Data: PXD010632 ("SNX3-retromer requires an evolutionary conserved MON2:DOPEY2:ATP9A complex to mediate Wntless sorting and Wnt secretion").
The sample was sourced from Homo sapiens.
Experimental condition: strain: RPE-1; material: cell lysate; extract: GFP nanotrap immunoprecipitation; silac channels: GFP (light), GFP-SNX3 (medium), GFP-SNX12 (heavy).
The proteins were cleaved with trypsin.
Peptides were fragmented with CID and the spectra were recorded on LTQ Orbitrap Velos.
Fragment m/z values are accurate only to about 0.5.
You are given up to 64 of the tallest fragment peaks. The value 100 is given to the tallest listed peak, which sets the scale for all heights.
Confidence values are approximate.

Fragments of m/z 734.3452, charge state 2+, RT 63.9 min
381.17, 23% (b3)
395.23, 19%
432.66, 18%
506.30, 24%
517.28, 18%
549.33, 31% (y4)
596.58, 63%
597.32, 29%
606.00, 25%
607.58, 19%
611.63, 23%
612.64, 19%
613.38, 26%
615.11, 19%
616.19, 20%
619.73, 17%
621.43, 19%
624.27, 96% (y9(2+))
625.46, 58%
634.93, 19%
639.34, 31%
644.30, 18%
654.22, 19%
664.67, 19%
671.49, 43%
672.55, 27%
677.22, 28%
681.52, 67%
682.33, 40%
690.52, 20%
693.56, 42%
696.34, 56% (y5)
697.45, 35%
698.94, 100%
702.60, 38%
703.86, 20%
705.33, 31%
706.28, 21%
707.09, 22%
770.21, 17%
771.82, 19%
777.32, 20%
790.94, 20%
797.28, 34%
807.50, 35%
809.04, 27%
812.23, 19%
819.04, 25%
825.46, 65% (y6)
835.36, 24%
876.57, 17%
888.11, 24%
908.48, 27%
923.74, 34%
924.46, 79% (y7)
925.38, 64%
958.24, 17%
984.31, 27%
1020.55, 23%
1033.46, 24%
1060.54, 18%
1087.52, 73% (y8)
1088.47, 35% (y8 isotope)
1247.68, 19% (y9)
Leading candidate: GYC(cam)YVEFK(+8)EEK(+8) (99%)
Error: +2.4 ppm
Backbone bonds with an ion: 6 of 10
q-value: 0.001
Protein: Spliceosome associated factor 3, U4/U6 recycling protein (SART3, Q15020)
Protein positions: 747-757
Protein's organism: Homo sapiens
Neutral mass: 1466.676 Da